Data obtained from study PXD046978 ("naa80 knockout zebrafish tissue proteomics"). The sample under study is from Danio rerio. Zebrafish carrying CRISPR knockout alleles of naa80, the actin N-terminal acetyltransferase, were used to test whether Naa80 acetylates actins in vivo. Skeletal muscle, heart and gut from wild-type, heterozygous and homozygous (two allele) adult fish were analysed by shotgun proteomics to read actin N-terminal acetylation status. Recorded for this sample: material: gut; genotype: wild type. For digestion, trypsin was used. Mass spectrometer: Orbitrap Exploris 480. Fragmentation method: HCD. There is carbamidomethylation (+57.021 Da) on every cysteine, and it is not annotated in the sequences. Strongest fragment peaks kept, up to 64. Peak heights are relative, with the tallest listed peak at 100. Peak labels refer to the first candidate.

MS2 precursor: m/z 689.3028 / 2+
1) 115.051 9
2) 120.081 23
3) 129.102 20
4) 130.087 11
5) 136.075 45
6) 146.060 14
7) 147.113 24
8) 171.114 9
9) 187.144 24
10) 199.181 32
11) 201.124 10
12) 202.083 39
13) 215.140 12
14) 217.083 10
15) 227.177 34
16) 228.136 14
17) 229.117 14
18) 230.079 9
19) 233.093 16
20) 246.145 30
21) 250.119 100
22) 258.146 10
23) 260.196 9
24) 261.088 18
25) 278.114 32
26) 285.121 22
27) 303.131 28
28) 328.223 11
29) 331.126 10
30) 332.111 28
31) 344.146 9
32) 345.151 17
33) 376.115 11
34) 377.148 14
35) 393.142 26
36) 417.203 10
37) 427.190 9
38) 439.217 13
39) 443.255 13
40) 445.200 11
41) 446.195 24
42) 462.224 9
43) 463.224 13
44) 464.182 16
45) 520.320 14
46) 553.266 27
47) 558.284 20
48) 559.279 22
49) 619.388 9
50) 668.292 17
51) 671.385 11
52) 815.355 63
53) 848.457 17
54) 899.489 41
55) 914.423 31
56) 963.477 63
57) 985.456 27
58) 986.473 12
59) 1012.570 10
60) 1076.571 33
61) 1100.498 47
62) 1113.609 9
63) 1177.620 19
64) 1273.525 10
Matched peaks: 147.11 -> y1 +K | 439.22 -> y3 +YE | 553.27 -> y4 +N | 668.29 -> y5 +D | 815.36 -> y6 +F | 914.42 -> y7 +V | 985.46 -> y8 +A | 1100.50 -> y9 +D | 278.11 -> b2 +NY | 393.14 -> b3 +D | 464.18 -> b4 +A | 129.10 -> y1-H2O | 130.09 -> y1-NH3 | 258.15 -> y2-H2O | 261.09 -> b2-NH3 | 376.12 -> b3-NH3 | 250.12 -> a2 | 377.15 -> int. FDN | 120.08 -> immonium F | 136.08 -> immonium Y
Top candidate: NYDAVFDNYEK
Match confidence: very strong
Chemical formula: C62H84N14O22
Theoretical neutral mass: 1376.5885 Da
Explained intensity: 42%
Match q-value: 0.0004
Observed mass: 1376.591 Da